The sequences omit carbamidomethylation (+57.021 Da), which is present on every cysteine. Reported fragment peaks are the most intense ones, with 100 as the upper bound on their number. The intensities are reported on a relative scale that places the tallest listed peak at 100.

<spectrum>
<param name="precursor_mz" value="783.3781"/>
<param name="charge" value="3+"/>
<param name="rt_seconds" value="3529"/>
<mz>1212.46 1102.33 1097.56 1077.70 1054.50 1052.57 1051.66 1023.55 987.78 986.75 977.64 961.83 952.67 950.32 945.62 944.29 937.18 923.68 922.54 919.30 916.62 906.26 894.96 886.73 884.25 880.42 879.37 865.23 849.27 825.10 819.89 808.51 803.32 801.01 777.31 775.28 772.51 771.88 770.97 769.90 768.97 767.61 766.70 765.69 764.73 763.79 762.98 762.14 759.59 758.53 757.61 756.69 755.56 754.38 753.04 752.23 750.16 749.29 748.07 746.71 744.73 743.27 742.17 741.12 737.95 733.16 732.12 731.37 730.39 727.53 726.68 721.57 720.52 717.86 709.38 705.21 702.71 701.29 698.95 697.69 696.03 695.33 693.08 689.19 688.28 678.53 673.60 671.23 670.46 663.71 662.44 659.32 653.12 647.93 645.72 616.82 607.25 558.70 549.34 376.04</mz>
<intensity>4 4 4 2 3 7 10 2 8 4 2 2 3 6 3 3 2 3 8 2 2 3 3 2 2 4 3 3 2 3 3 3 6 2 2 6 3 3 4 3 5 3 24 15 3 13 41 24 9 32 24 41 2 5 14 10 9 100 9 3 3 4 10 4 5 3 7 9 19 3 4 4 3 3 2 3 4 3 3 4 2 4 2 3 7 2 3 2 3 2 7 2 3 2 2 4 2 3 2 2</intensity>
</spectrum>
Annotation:
| m/z | ion |
|---|---|
| 1051.66 | y19^2+ |
| 376.04 | b3 +M(ox)VE |
| 752.23 | y14^2+ or b14^2+ |
First choice: M(ox)VEEGHFAAEDIASRVESLNK
Probability: 0.90
PTMs: oxidation on M1
Theoretical neutral mass: 2347.1114 Da
Precursor mass error: +0.4 ppm
Explained intensity: 3%
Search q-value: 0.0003
Measured neutral mass: 2347.112 Da
Order not shown by the fragments: M1-V2, E4-K21

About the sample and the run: Proteins were proteolysed with trypsin. The technique used to fragment the peptides was CID. Fragment tolerance: 0.5 m/z.